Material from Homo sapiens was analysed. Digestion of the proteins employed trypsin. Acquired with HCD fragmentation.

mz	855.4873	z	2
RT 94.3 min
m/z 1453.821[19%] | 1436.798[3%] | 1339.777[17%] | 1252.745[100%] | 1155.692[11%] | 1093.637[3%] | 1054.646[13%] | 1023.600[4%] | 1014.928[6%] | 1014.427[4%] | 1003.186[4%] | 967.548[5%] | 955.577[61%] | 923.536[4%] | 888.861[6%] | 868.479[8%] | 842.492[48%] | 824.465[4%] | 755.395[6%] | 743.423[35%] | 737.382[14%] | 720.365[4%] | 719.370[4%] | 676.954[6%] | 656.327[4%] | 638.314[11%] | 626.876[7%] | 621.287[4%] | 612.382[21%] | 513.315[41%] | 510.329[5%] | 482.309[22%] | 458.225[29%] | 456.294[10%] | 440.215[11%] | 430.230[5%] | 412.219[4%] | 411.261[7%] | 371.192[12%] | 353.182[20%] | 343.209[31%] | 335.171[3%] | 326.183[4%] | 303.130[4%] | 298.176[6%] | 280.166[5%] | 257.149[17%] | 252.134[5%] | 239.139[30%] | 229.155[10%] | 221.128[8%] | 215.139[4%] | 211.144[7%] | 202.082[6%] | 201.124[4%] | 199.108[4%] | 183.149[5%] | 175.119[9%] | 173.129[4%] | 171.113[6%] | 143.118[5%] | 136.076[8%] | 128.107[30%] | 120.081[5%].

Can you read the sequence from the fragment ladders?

With m/z 855.4873 and charge 2+, the precursor has a neutral mass of 1708.960 Da.

y ladder from the C-terminus, baseline water + proton = 19.018:
y1 175.119: +156.101 = R
y3 343.209: +168.090 = a gap (could be A + P, in either order)
y4 456.294: +113.085 = L/I
y5 513.315: +57.021 = G
y6 612.382: +99.067 = V
y7 743.423: +131.041 = M
y8 842.492: +99.069 = V
y9 955.577: +113.085 = L/I
y10 1054.646: +99.069 = V
y11 1155.692: +101.046 = T
y12 1252.745: +97.053 = P
y13 1339.777: +87.032 = S
y14 1453.821: +114.044 = N
Gap between the last y ion and the whole peptide (MH+): 256.15 = a gap (could be K + Q, in either order)

b series (read from the N-terminus; start 1.007, a proton):
b2 257.149: +256.142 = a gap (could be K + Q, in either order)
b3 371.192: +114.043 = N
b4 458.225: +87.033 = S
b6 656.327: +198.102 = a gap (could be P + T, in either order)
b7 755.395: +99.068 = V
b8 868.479: +113.084 = L/I
b9 967.548: +99.069 = V

So far the sequence reads [256.142]NSPTVLVMVGL[168.090]R, with masses in place of the unread parts. L = Leu or Ile.

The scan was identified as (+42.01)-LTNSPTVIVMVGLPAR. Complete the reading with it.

Gap 256.142 -> (+42.01)-LT (256.142)
Gap 168.090 -> PA (168.090)
Total: 1708.955 Da calculated, 1708.960 Da from the precursor.

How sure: 99%
Interpreted peaks: 175.12 [y1] | 343.21 [y3] | 456.29 [y4] | 513.32 [y5] | 612.38 [y6] | 743.42 [y7] | 842.49 [y8] | 955.58 [y9] | 1054.65 [y10] | 1155.69 [y11] | 1252.75 [y12] | 626.88 [y12^2] | 1339.78 [y13] | 1453.82 [y14] | 257.15 [b2] | 371.19 [b3] | 458.23 [b4] | 656.33 [b6] | 755.40 [b7] | 868.48 [b8] | 967.55 [b9] | 326.18 [y3-17] | 1436.80 [y14-17] | 239.14 [b2-18] | 353.18 [b3-18] | 440.22 [b4-18] | 638.31 [b6-18] | 737.38 [b7-18] | 128.11 [a1] | 229.16 [a2] | 430.23 [a4] | 143.12 [int(GL-28)] | 171.11 [int(GL)] | 173.13 [int(TV-28)] | 183.15 [int(LP-28)] | 199.11 [int(PT)] | 201.12 [int(TV)] | 202.08 [int(NS)] | 211.14 [int(LP)] | 280.17 [int(PTV-18)] | 298.18 [int(PTV)] | 303.13 [int(TNS)] | 411.26 [int(PTVI)] | 510.33 [int(PTVIV)]